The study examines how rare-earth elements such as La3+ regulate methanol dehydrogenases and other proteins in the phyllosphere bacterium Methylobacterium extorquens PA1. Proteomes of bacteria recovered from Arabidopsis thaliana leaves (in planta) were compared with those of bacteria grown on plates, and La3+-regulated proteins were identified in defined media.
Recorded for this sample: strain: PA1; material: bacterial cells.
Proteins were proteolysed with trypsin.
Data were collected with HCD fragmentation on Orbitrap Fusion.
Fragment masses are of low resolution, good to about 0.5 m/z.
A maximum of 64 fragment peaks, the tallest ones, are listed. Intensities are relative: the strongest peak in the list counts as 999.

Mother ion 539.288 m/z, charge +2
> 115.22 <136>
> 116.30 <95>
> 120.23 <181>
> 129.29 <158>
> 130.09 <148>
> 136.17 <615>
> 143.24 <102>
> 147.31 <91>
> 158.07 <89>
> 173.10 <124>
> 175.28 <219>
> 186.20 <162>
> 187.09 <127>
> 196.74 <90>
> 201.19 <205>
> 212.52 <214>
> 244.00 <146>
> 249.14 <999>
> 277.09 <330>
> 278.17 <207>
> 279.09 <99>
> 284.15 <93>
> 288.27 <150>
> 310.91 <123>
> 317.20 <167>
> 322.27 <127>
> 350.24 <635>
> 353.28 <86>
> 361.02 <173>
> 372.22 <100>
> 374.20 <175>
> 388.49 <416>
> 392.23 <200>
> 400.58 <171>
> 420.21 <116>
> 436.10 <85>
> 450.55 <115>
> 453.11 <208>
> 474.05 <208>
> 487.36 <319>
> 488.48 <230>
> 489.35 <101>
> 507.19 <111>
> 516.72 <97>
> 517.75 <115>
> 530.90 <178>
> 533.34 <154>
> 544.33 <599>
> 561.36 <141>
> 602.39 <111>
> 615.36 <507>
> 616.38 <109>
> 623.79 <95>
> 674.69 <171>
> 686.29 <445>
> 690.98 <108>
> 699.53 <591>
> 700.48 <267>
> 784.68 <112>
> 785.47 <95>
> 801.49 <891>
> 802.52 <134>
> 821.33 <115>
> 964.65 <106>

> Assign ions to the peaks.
{"136.17": "imm. Y", "158.07": "y1-NH3+", "175.28": "y1+", "249.14": "a2+", "277.09": "b2+", "317.20": "y3+", "374.20": "y4+ or b3-H2O+", "392.23": "b3+", "487.36": "y5+", "544.33": "y6+", "615.36": "y7+", "616.38": "y7+ isotope", "686.29": "y8+", "801.49": "y9+", "802.52": "y9+ isotope", "964.65": "y10+"}

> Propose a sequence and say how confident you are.
LYDAAGLGAAR (near certain, 99%)